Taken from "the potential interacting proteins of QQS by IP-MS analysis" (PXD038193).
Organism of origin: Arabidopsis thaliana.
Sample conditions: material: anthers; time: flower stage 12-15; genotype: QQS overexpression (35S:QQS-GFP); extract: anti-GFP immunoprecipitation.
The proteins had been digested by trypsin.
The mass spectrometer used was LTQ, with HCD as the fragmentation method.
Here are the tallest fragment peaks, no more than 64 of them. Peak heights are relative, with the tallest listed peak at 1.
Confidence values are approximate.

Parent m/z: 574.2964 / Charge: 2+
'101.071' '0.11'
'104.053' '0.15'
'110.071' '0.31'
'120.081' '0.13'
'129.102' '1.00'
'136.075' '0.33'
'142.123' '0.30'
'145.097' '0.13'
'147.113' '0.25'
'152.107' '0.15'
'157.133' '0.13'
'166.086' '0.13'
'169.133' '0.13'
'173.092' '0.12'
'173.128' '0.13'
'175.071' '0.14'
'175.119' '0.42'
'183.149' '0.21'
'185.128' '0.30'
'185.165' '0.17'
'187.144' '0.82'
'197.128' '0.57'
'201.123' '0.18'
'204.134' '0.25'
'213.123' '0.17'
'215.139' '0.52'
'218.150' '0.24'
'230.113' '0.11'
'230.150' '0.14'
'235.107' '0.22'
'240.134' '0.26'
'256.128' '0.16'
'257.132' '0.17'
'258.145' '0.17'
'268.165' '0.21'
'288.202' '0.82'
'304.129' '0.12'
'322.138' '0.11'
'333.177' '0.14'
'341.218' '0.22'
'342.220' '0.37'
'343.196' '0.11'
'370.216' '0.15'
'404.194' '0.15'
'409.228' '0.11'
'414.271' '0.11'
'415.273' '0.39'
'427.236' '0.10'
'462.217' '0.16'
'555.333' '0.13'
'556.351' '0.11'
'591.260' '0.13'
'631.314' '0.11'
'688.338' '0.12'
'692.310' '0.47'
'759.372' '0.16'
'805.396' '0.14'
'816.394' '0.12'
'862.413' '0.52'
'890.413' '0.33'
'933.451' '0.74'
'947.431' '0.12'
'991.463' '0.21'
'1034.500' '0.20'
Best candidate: LTAGLTEEDAK (confidence 0.99)
Modified residues: none
Molecular formula: C48H82N12O20
Calculated mass: 1146.5768 Da
Mass error: +1.2 ppm
Intensity explained: 42%
Cleavages seen: 10 of 10
Precursor neutral mass: 1146.578 Da
Order taken from the database: none
Fragment matches:
- 129.102: y1-H2O
- 187.144: a2
- 933.451: y9
- 197.128: b2-H2O
- 862.413: y8
- 215.139: b2
- 692.310: y6
- 147.113: y1
- 218.150: y2
- 268.165: b3-H2O
- 1034.500: y10
- 201.123: y2-NH3
- 462.217: y4
- 333.177: y3
- 805.396: y7
- 591.260: y5
- 343.196: b4
- 230.113: internal-TAG